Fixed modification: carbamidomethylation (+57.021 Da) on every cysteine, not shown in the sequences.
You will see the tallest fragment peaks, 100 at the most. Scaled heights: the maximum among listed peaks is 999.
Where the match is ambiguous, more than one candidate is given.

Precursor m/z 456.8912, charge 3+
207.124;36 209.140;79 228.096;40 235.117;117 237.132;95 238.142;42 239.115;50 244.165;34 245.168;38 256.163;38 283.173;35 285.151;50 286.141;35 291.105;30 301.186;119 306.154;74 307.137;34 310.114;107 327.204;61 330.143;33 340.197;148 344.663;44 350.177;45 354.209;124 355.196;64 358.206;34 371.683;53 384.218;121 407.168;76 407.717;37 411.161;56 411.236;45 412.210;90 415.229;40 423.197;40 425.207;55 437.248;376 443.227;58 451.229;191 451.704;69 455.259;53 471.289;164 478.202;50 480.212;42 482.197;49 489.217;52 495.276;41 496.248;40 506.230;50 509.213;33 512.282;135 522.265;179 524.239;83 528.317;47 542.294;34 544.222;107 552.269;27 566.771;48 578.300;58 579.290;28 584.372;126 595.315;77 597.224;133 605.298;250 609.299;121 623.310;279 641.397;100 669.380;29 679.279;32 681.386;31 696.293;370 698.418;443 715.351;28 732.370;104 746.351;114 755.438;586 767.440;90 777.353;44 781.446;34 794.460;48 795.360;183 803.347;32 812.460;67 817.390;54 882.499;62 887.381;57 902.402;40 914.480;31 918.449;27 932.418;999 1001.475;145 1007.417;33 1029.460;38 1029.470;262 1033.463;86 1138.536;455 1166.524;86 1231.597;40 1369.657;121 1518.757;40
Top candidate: HVVDATHGDPHAL
Match confidence: near certain, 99%
Not ruled out: n/a
Modified residues: none; Molecular formula: C59H89N19O19; Theoretical neutral mass: 1367.6582 Da; Mass error: -4.7 ppm; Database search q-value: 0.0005; Protein match: Glutamyl endopeptidase (sspA, P0C1U8); Organism: Staphylococcus aureus; Precursor neutral mass: 1367.652 Da; Cleavage: one end was not made by the enzyme; Residues the ladder does not order: A12-L13
Matched peaks: a2 at 209.140 | b2 at 237.132 | internal PHA at 306.154 | internal HGD at 310.114 | y3 at 340.197 | b7-18^2 at 371.683 | internal THGD at 411.161 | y4 at 437.248 | b4 at 451.229 | b10-18^2 at 506.230 | b5 at 522.265 | y5 at 552.269 | y11^2 at 566.771 | a6 at 595.315 | b6-18 at 605.298 | y6 at 609.299 | b6 at 623.310 | y7 at 746.351 | b8 at 817.390 | y9 at 918.449 | b9 at 932.418 | a10 at 1001.475 | b10 at 1029.470 | y10 at 1033.463 | a11 at 1138.536 | b11 at 1166.524 | y12 at 1231.597

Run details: The specimen is from Rattus norvegicus. Digestion: trypsin. Instrument: timsTOF Pro. The peak lists were processed by MaxQuant, which moves fragments of known charge to their 1+ m/z.